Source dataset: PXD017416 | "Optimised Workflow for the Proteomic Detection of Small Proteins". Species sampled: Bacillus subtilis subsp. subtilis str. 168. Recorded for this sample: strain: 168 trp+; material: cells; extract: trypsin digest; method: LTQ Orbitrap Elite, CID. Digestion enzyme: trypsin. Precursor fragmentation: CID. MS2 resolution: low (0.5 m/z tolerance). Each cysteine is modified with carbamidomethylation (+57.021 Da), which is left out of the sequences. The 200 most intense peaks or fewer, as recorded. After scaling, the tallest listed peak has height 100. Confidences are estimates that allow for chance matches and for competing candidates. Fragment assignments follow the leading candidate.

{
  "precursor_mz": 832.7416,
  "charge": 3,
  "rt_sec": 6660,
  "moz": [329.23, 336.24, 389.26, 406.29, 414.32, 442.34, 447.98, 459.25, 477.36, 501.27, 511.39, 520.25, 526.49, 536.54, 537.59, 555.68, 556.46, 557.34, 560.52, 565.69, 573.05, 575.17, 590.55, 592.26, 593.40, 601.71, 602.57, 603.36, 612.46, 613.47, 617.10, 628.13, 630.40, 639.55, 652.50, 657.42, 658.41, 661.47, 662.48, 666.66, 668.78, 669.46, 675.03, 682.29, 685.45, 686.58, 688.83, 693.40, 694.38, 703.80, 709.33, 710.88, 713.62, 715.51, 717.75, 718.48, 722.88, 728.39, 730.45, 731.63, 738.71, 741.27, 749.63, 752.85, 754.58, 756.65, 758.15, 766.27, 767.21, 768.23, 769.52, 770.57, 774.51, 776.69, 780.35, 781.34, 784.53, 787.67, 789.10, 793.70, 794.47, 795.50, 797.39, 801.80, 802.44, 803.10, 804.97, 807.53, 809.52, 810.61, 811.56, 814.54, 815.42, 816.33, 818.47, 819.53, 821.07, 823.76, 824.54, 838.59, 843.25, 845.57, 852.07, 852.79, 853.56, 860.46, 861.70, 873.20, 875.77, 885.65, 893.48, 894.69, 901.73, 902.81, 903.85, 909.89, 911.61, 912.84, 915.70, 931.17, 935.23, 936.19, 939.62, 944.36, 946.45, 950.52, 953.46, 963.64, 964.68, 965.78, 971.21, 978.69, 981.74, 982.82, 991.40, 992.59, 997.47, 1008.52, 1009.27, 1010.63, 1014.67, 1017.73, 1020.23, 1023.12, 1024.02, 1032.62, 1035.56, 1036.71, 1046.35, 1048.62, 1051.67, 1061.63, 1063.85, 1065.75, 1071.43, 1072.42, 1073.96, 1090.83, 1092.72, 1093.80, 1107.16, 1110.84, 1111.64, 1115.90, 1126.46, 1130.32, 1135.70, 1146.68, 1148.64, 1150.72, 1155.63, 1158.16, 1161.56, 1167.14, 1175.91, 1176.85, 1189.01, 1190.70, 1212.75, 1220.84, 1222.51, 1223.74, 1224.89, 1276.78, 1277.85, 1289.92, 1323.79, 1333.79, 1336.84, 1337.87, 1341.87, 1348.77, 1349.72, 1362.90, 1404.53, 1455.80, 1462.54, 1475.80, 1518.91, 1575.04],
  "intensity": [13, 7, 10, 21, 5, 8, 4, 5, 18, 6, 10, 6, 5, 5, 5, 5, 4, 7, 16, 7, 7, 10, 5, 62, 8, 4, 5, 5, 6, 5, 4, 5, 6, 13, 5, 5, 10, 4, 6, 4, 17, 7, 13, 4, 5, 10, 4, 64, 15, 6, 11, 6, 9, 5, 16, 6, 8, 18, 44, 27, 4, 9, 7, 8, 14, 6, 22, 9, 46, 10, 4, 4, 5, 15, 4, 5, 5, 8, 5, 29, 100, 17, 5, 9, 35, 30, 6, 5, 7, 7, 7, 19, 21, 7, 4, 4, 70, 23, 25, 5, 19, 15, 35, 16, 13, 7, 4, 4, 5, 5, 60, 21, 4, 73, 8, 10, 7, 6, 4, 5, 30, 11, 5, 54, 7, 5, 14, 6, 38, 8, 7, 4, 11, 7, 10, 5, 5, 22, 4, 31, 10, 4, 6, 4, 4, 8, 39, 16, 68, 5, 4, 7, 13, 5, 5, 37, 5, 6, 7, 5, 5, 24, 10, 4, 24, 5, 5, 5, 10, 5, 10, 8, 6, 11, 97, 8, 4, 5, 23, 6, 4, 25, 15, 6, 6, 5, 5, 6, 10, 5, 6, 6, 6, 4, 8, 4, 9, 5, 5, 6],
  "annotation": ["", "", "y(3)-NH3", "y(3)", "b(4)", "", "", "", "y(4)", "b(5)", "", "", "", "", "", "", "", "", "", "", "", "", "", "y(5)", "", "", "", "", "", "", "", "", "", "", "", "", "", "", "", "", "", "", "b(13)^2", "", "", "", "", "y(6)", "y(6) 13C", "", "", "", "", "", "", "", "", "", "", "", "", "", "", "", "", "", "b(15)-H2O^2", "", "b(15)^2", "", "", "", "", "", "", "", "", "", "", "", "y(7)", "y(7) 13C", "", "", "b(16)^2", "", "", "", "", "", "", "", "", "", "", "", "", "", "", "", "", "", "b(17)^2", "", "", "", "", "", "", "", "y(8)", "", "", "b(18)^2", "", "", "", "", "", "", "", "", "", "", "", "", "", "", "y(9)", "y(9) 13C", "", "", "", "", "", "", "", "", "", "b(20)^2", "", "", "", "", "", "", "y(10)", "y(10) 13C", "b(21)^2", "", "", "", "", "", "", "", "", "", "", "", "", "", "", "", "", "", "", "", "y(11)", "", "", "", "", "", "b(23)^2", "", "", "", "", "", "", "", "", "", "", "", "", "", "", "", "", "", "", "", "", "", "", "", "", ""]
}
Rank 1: KGEVSGPTAWDGYIAAVTTDACVK
Conf.: almost certain
Alternative assignments: nothing close
PTMs: only the fixed ones; Error: +1.1 ppm; Cleavages seen: 12 of 23; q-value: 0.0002; From protein: Inositol 2-dehydrogenase/D-chiro-inositol 3-dehydrogenase (iolG, P26935); Organism: Bacillus subtilis; Observed mass: 2495.203 Da; Residues the ladder does not order: K1-V4, G6-Y13, C22-V23